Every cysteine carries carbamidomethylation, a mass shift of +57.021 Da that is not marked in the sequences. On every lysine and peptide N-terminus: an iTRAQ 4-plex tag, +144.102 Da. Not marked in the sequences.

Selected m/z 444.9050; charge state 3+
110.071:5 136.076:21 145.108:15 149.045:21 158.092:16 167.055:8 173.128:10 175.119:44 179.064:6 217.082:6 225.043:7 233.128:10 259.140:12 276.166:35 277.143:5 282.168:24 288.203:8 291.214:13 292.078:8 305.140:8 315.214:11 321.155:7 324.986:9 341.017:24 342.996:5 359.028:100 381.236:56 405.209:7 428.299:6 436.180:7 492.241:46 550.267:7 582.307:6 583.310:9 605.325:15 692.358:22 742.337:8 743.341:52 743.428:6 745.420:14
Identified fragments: y1 +R at 175.119, y2 +T at 276.166, y3 +E at 405.209, y4 +S at 492.241, y5 +L at 605.325, y6 +S at 692.358, b1 +H at 282.168, b2 +V at 381.236, y1-NH3 at 158.092, y2-NH3 at 259.140, internal-SE at 217.082, H immonium at 110.071, Y immonium at 136.076, cleaved tag at 145.108
Sequence: HVPYSLSETR
Match confidence: firm
Calculated mass: 1331.6955 Da
Mass error: -1.8 ppm
Matched intensity: 47%
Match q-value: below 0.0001
Organism: Mus musculus

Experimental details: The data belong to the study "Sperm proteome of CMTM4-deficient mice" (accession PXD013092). The sample was sourced from Mus musculus. Cmtm4 knockout mice made by CRISPR-Cas9 show male infertility. Sperm proteins from pooled knockout and wild-type mice were compared by iTRAQ-labelled quantitative proteomics. For digestion, trypsin was used. MS/MS acquired on Q Exactive.